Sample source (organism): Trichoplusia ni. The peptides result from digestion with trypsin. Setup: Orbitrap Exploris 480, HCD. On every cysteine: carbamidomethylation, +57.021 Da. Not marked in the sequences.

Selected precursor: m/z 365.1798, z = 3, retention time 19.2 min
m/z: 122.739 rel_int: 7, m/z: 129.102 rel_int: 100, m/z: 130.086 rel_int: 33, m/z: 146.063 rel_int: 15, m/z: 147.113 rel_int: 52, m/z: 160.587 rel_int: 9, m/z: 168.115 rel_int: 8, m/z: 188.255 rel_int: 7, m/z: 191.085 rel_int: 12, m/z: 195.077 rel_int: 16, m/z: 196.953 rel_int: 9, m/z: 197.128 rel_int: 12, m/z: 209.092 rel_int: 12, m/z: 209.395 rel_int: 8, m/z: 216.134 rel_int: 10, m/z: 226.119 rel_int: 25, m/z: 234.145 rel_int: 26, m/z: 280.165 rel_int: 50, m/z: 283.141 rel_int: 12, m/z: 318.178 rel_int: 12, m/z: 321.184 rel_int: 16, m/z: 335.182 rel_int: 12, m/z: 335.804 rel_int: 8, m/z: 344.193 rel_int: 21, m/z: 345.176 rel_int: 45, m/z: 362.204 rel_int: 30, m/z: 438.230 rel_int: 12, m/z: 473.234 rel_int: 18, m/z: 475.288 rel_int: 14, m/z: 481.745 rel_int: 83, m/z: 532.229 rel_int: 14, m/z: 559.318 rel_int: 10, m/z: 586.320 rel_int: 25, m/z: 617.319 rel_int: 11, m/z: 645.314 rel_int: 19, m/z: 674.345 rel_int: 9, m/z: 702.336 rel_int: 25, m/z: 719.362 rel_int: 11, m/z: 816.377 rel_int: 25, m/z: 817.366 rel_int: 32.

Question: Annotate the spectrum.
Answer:
- y1 +K, 147.113
- y3 +GN, 318.178
- y4++ +L, 216.134
- y6 +AG, 559.318
- y6++, 280.165
- y8++ +CR, 438.230
- y9++ +S, 481.745
- y1-H2O, 129.102
- y1-NH3, 130.086
- y9-NH3++, 473.234
- a2, 191.085

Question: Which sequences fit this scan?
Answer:
1. MSCRAGLGNK | 0.99

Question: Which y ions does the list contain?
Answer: y1, y3, y4, y6, y8 and y9.

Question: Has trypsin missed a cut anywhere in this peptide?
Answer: Count: 1. Location: after R4.

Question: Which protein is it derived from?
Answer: ATPase family AAA domain-containing protein 1-like isoform X1 (LOC113497783, A0A7E5VYV5), residues 59 to 68.

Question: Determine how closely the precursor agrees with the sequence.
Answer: +0.7 ppm, based on a calculated m/z of 365.1796.